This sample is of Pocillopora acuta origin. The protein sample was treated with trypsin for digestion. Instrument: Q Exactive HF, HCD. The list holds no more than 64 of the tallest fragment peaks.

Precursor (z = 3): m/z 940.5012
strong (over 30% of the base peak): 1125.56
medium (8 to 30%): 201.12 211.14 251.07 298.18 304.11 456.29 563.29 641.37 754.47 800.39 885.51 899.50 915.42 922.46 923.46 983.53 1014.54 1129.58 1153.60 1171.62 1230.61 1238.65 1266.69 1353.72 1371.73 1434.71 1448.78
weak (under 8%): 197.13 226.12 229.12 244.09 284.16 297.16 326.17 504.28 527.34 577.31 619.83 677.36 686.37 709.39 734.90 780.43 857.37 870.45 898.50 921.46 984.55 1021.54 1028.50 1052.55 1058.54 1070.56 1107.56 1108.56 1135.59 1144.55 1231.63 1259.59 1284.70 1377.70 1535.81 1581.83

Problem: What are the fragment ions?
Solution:
m/z 201.12: int LS
m/z 211.14: int PL
m/z 229.12: int ID
m/z 298.18: int ISP
m/z 326.17: int PID
m/z 563.29: y9++
m/z 577.31: b10-H2O++
m/z 619.83: y10++
m/z 677.36: b12-H2O++
m/z 686.37: b12++
m/z 734.90: b13++
m/z 800.39: y6
m/z 870.45: b7
m/z 915.42: y7
m/z 983.53: b8
m/z 1028.50: y8
m/z 1052.55: b9-H2O
m/z 1070.56: b9
m/z 1107.56: y9-H2O
m/z 1108.56: y9-H2O M+1
m/z 1125.56: y9
m/z 1153.60: b10-H2O
m/z 1171.62: b10
m/z 1238.65: y10
m/z 1266.69: b11-H2O
m/z 1284.70: b11
m/z 1353.72: b12-H2O
m/z 1371.73: b12
m/z 1448.78: y12
m/z 1535.81: y13

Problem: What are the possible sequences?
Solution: VIFHPEFLSTISPLLPIDYSEFVR (confident)